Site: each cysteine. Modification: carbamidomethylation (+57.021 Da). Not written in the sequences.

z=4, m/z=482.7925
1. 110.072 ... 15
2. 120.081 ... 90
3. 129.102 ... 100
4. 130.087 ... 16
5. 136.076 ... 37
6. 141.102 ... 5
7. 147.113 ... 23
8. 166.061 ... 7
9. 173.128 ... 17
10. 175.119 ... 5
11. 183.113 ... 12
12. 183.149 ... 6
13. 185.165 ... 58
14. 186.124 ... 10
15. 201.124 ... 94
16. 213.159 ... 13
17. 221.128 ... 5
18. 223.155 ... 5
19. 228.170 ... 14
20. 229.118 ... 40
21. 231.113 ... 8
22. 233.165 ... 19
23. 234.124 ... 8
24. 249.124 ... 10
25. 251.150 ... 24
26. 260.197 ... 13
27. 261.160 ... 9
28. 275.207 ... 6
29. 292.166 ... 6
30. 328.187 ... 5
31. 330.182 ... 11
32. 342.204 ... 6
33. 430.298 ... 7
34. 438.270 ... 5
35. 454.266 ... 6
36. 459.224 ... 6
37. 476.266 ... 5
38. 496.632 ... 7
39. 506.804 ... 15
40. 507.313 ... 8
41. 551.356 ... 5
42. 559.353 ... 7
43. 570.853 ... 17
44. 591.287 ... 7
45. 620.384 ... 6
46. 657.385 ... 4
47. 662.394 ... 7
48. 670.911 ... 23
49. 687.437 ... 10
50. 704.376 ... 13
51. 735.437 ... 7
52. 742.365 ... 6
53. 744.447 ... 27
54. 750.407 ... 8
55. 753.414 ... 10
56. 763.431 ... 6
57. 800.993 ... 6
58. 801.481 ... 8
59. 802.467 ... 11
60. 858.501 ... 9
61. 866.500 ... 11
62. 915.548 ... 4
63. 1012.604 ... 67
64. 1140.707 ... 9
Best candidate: VLDLFTVKPIDKEGIIK
Estimated probability: 0.99
Modified residues: none; Elemental formula: C91H154N20O25; Theoretical neutral mass: 1927.1394 Da; Mass error: +0.8 ppm; Matched intensity: 77%; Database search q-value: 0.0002; Protein: Trehalase (GEV33_004509, A0A8J6HRE5); Residues: 537-553; Organism: Tenebrio molitor
Labelled peaks: 147.113 = y1, 260.197 = y2, 430.298 = y4, 559.353 = y5, 687.437 = y6, 802.467 = y7, 915.548 = y8, 1012.604 = y9, 506.804 = y9^2, 1140.707 = y10, 570.853 = y10^2, 620.384 = y11^2, 670.911 = y12^2, 744.447 = y13^2, 496.632 = y13^3, 800.993 = y14^2, 858.501 = y15^2, 213.159 = b2, 328.187 = b3, 507.313 = b9^2, 129.102 = y1-H2O, 130.087 = y1-NH3, 662.394 = y12-NH3^2, 735.437 = y13-H2O^2, 185.165 = a2, 173.128 = int(TV-CO), 183.113 = int(TV-H2O), 201.124 = int(TV), 221.128 = int(FT-CO), 228.170 = int(VK), 229.118 = int(LD), 231.113 = int(FT-H2O), 233.165 = int(LF-CO), 249.124 = int(FT), 261.160 = int(LF), 342.204 = int(LDL), 454.266 = int(KPID), 120.081 = imm. F

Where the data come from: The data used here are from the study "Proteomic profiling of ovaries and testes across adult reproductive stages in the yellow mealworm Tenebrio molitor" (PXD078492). This one is from Tenebrio molitor. Experimental condition: material: ovary; time: 1 days post-eclosion. Proteolysis: trypsin. Instrument: Q Exactive HF (fragmentation by HCD).